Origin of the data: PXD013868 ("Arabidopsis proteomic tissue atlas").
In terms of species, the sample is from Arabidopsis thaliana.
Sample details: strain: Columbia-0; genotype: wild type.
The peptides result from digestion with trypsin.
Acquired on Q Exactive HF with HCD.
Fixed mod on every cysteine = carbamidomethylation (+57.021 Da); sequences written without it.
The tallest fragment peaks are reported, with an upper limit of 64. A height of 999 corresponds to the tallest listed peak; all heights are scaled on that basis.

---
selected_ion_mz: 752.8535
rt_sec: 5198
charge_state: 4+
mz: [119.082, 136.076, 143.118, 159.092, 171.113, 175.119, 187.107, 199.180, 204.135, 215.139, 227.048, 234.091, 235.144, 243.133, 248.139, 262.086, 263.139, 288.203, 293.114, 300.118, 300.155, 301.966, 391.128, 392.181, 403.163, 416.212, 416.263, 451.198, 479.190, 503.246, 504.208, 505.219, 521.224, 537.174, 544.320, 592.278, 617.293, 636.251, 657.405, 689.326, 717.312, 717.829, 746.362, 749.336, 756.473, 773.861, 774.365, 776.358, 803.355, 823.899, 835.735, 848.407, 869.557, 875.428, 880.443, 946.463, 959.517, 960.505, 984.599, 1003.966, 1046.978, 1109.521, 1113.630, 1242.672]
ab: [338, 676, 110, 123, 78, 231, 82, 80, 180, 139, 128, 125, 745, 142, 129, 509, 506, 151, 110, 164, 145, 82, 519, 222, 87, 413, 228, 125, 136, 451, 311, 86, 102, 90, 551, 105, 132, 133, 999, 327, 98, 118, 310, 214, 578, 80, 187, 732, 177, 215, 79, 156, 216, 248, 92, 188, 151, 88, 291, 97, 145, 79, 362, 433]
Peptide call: TCEILGELSSDDGHKGSIYAVSWSPDGK, very strong
Modified residues: only the fixed ones
Elemental formula: C129H198N34O47S
Matched intensity: 38%
Cleavages seen: 14 of 27
Observed mass: 3007.385 Da
Fragment assignments:
- 204.135: y2
- 416.212: y4
- 503.246: y5
- 689.326: y6
- 776.358: y7
- 875.428: y8
- 946.463: y9
- 1109.521: y10
- 1046.978: y20^2+
- 835.735: y24^3+
- 262.086: b2
- 391.128: b3
- 504.208: b4
- 617.293: b5
- 803.355: b7
- 187.107: y2-NH3
- 234.091: a2
- 300.118: SPD internal
- 300.155: LGE internal
- 403.163: CEI internal
- 136.076: imm. Y
- 159.092: imm. W